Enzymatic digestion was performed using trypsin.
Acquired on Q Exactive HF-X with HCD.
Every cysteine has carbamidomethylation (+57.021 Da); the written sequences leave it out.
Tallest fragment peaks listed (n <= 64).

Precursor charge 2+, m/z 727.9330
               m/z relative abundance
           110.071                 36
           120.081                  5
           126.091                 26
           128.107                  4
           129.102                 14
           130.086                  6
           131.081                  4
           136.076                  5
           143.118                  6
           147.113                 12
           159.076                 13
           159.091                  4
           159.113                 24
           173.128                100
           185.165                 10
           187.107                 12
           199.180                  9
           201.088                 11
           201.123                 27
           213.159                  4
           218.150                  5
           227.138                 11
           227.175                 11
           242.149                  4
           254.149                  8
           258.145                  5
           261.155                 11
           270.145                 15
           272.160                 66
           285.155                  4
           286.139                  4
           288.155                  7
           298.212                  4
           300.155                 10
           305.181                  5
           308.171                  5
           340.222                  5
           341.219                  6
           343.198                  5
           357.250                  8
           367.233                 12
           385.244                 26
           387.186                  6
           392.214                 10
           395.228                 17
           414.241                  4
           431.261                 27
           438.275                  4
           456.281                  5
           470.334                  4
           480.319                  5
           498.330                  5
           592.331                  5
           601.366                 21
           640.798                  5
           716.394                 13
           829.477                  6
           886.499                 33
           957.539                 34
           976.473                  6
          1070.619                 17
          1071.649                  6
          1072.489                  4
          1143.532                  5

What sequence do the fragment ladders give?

Precursor neutral mass is 1453.851 Da (m/z 727.9330, charge state 2+).

y fragments, read from the C-terminus, starting with one water and one proton (19.018):
y1 147.113: +128.095 = K
y2 261.155: +114.042 = N
y? 431.261: +170.106 = a gap that fits A + V, or G + L/I (order open)
y? 601.366: +170.105 = a gap that fits A + V, or G + L/I (order open)
y? 716.394: +115.028 = D
y? 829.477: +113.083 = L/I
y? 886.499: +57.022 = G
y? 957.539: +71.040 = A
y? 1070.619: +113.080 = L/I
Whole peptide (MH+) minus the last y ion: 384.24 = an unassigned stretch

b series, N-terminal residue first, counted from a proton (1.007):
b2 159.076: +158.069 = a gap that fits A + S, or G + T (order open)
b3 272.160: +113.084 = L/I
b4 385.244: +113.084 = L/I
b5 498.330: +113.086 = L/I

Sequence with mass gaps: (158.069 Da)LLLAGLD(170.105 Da)(170.106 Da)NK. Leu and Ile weigh the same, so both are written L.

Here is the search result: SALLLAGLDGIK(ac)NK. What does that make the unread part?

158.069 Da is SA, whose residues add up to 158.069.
170.105 Da is GI, whose residues add up to 170.106.
170.106 Da is K(ac), whose residues add up to 170.106.
Its calculated mass is 1453.850 Da, and the precursor gives 1453.851.

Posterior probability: 99%
Annotated peaks:
126.091 imm K(ac)-NH3
129.102 y1-H2O
130.086 y1-NH3
131.081 a2
143.118 imm K(ac)
147.113 y1
159.076 b2
242.149 int(LAG)
254.149 b3-H2O
261.155 y2
272.160 b3
286.139 int(GLD)
298.212 int(ALL)
341.219 int(GIK(ac))
357.250 a4
367.233 b4-H2O
385.244 b4
431.261 y3
470.334 a5
480.319 b5-H2O
498.330 b5
601.366 y5
716.394 y6
829.477 y7
886.499 y8
957.539 y9
1070.619 y10